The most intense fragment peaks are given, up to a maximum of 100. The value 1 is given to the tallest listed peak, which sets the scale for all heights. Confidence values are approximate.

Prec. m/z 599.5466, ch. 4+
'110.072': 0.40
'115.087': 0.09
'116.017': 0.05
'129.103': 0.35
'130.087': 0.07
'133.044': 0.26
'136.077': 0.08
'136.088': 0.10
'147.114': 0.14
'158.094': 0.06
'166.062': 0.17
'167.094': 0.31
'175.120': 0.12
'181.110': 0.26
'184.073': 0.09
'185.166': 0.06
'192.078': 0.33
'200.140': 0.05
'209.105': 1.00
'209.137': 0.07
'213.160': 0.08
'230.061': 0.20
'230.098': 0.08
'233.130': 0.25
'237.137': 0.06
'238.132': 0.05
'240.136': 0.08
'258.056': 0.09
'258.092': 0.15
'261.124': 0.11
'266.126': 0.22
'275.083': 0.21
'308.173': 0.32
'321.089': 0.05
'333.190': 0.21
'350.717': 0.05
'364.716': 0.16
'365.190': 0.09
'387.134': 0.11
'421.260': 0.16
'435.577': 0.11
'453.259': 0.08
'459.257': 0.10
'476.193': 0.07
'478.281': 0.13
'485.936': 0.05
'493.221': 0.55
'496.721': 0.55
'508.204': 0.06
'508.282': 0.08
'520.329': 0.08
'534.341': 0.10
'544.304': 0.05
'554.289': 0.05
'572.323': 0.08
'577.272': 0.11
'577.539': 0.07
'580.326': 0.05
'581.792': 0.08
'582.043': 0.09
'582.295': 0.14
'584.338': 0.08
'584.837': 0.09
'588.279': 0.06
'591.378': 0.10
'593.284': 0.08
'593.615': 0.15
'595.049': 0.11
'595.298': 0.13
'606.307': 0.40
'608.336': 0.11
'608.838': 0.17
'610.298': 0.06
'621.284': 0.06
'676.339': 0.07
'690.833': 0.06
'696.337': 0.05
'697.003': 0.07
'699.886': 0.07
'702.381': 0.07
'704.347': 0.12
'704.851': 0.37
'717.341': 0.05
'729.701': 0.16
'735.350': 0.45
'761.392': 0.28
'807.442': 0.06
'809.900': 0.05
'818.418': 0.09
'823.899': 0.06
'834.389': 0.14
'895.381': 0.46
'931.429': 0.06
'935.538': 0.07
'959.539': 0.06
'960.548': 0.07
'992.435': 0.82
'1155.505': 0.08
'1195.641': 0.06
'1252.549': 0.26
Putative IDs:
* AHVLIH[Carbamidomethyl]TGEKPYPC[Carbamidomethyl]EIC[Carbamidomethyl]GTR, 90%
Mods: carbamidomethylation on H6, carbamidomethylation on C14 and carbamidomethylation on C17
Chemical formula: C103H163N31O31S2
Calculated monoisotopic mass: 2394.1573 Da
Intensity explained: 59%
Bond coverage: 16 of 19
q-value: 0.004
Labelled peaks: [(175.120, "y1"), (333.190, "y3"), (493.221, "y4"), (606.307, "y5"), (735.350, "y6"), (895.381, "y7"), (992.435, "y8"), (496.721, "y8 2+"), (1155.505, "y9"), (1252.549, "y10"), (690.833, "y11 2+"), (834.389, "y14 2+"), (931.429, "y15 2+"), (621.284, "y15 3+"), (729.701, "y18 3+"), (581.792, "y19 4+"), (209.105, "b2"), (308.173, "b3"), (421.260, "b4"), (534.341, "b5"), (364.716, "b6 2+"), (572.323, "b10 2+"), (702.381, "b12 2+"), (554.289, "b14 3+"), (158.094, "y1-NH3"), (476.193, "y4-NH3"), (717.341, "y6-H2O"), (181.110, "a2"), (595.049, "parent-H2O 4+"), (595.298, "parent-NH3 4+"), (185.166, "int. VL-CO"), (213.160, "int. VL"), (230.098, "int. PC[Carbamidomethyl]-CO"), (233.130, "int. PY-CO"), (237.137, "int. HV"), (258.092, "int. PC[Carbamidomethyl]"), (261.124, "int. PY"), (387.134, "int. PC[Carbamidomethyl]E"), (520.329, "int. VLIH[Carbamidomethyl]"), (110.072, "Imm-H"), (133.044, "Imm-C(cam)"), (136.077, "Imm-Y"), (582.043, "y19 4+ iso1"), (582.295, "y19 4+ iso2")]

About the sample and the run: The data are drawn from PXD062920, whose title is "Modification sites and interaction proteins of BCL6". Sample species: Homo sapiens. Experimental condition: material: BCL6 immunocomplex gel band; extract: BCL6 immunoprecipitation, in-gel trypsin digest; treatment: bait: BCL6. Proteins were digested with trypsin. Acquired on Orbitrap Fusion Lumos with HCD.